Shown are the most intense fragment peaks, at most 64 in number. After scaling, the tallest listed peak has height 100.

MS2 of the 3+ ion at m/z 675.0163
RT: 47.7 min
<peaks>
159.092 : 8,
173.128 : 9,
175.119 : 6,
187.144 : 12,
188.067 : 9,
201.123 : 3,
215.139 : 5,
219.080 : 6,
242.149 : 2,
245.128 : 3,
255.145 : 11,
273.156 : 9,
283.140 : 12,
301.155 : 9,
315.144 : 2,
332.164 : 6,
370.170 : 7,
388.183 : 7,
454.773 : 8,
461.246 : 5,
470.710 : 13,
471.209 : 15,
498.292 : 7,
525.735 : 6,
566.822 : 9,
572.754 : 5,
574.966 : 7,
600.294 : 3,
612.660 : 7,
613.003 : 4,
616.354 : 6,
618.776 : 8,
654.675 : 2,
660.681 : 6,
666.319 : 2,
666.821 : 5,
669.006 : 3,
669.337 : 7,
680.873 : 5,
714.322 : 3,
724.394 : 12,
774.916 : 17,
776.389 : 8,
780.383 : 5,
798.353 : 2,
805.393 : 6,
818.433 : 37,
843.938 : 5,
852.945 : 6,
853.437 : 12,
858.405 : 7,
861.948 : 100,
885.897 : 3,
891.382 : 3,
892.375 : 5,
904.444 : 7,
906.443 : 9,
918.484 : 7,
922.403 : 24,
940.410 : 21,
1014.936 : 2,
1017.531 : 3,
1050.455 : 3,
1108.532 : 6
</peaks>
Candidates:
  (carb)-GSISSTSEVHSPPNVGLRR - very high
Elemental formula: C83H139N29O30
Cleavages seen: 11 of 18
Observed mass: 2022.027 Da
Residues the ladder does not order: G1-S2, P12-R18
Fragment matches:
ion	m/z
int(SI-28)	173.128
y1	175.119
b2	188.067
int(SI)	201.123
a3	273.156
b3-18	283.140
b3	301.155
b4-18	370.170
b4	388.183
y8^2	454.773
y9^2	498.292
y10^2	566.822
y16^3	574.966
y17^3	612.660
y11^2	616.354
p-18^3	669.006
p-17^3	669.337
y12^2	680.873
y13^2	724.394
y14^2	774.916
y15^2	818.433
y16-18^2	852.945
y16-17^2	853.437
y16^2	861.948
y17^2	918.484

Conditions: Sample from Homo sapiens. Sample conditions: strain: U2OS; treatment: hydroxyurea; time: 24 h; extract: His10-SUMO-2 conjugate purification (denaturing). Digest: trypsin. The data were collected using HCD fragmentation.